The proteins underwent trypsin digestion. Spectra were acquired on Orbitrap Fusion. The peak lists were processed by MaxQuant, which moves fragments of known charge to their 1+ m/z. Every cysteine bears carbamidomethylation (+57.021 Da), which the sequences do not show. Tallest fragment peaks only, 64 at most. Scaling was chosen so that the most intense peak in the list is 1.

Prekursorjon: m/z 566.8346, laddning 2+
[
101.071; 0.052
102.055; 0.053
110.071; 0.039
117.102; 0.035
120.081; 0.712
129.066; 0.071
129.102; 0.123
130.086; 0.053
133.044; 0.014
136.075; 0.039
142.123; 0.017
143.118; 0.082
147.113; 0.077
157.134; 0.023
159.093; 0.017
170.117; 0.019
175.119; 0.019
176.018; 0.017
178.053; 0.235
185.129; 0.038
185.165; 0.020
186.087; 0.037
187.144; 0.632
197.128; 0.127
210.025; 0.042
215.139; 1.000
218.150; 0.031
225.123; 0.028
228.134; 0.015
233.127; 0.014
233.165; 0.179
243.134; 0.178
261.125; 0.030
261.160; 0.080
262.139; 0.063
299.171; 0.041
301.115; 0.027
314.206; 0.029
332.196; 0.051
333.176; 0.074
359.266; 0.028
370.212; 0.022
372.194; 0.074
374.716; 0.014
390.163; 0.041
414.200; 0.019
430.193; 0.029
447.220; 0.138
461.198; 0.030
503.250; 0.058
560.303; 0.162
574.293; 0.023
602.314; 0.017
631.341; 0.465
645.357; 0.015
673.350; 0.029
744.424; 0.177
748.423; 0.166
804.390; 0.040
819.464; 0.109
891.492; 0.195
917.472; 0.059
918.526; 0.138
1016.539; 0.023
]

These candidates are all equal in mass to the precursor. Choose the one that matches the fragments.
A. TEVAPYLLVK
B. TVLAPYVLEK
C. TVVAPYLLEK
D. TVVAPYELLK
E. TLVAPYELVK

Option E: TLVAPYELVK. Per candidate, the matched b and y ions number 2 for A, 7 for B, 3 for C, 2 for D and 9 for E.

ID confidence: 99%
What each peak is:
147.113 y1
359.266 y3
748.423 y6
374.716 y6^2
819.464 y7
918.526 y8
215.139 b2
314.206 b3
645.357 b6
129.102 y1-H2O
130.086 y1-NH3
197.128 b2-H2O
187.144 a2
390.163 PYE internal
503.250 PYEL internal
102.055 immonium E
136.075 immonium Y